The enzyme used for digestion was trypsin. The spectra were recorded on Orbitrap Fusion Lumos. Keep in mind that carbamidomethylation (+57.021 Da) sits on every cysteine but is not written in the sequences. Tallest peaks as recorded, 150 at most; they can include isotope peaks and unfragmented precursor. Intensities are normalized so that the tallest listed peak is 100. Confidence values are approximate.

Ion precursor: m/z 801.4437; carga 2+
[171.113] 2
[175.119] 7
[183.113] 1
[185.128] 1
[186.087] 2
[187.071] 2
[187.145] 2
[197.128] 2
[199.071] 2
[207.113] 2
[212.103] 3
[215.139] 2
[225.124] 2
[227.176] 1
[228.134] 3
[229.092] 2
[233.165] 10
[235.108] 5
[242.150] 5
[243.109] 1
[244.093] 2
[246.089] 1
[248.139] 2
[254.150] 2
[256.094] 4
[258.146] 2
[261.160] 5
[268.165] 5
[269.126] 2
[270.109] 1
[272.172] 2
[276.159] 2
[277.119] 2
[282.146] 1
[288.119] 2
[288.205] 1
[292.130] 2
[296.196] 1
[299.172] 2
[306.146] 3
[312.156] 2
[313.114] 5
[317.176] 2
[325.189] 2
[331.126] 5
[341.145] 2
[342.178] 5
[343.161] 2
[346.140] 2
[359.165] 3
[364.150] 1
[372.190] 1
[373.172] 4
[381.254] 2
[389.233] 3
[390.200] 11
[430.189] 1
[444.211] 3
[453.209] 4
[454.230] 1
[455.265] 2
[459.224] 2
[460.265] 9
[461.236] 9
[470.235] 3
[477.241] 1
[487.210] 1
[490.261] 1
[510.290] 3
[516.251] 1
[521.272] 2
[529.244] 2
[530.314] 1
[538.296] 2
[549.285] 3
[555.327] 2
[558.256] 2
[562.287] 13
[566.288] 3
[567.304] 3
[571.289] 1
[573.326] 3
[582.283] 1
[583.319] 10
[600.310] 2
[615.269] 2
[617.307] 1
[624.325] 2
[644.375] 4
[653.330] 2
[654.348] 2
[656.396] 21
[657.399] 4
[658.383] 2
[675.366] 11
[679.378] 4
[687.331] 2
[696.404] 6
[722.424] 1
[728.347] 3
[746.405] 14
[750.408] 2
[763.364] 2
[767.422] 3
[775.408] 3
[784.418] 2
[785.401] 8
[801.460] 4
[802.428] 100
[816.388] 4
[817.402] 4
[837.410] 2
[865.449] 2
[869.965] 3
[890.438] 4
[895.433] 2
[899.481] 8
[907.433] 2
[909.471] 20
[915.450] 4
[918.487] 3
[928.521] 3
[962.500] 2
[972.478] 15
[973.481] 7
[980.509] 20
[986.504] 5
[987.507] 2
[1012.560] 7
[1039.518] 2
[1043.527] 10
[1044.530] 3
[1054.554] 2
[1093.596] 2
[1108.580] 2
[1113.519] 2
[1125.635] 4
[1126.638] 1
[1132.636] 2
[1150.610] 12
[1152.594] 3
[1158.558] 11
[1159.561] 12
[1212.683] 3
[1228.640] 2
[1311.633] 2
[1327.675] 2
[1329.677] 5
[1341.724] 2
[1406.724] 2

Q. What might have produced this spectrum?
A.
1. LFESLINEPGLLEK 0.99

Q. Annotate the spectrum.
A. 233.165 [a2], 258.146 [y2-H2O], 261.160 [b2], 276.159 [y2], 372.190 [b3-H2O], 389.233 [y3], 390.200 [b3], 459.224 [b4-H2O], 477.241 [b4], 656.396 [y6], 657.399 [y6 isotope], 767.422 [y7-H2O], 899.481 [y8], 1012.560 [y9], 1043.527 [b9], 1044.530 [b9 isotope], 1125.635 [y10], 1126.638 [y10 isotope], 1212.683 [y11], 1341.724 [y12]
Another precursor seems to contribute: LQNNLIATEGAQGLAYALTANEK, 3+, precursor 801.76. Ions: 242.150 [b2], 461.236 [y4], 470.235 [b4], 583.319 [b5], 675.366 [y6], 696.404 [b6], 746.405 [y7], 1054.554 [b10], 1150.610 [y11], 1406.724 [y14]